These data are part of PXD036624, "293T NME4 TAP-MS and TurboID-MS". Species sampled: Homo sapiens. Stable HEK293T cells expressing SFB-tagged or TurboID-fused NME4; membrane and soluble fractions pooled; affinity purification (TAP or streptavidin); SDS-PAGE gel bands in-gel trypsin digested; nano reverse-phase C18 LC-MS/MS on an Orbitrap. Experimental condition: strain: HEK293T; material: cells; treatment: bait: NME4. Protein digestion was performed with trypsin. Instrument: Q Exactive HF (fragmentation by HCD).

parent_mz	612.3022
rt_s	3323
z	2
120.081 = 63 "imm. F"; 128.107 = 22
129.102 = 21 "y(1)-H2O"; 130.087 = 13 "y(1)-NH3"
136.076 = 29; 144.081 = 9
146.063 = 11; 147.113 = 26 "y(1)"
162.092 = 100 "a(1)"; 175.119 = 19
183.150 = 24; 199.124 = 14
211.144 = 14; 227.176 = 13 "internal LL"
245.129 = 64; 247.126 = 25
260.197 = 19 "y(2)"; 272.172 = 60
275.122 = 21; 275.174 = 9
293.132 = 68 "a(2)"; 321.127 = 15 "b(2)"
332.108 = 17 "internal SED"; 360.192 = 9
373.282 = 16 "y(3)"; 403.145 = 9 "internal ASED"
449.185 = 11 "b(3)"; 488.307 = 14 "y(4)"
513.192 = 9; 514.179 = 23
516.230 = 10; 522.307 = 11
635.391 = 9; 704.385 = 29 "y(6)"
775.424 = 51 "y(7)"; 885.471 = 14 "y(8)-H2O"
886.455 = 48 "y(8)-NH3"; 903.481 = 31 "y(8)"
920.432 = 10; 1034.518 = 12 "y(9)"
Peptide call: (+42.01)-FMQASEDLLK (probable)
Modified residues: acetylation on the N-terminus; Theoretical neutral mass: 1222.5904 Da; Share of listed intensity explained: 59%; Bonds covered: 8 of 9; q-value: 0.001; Observed mass: 1222.590 Da; Residues the ladder does not order: S5-E6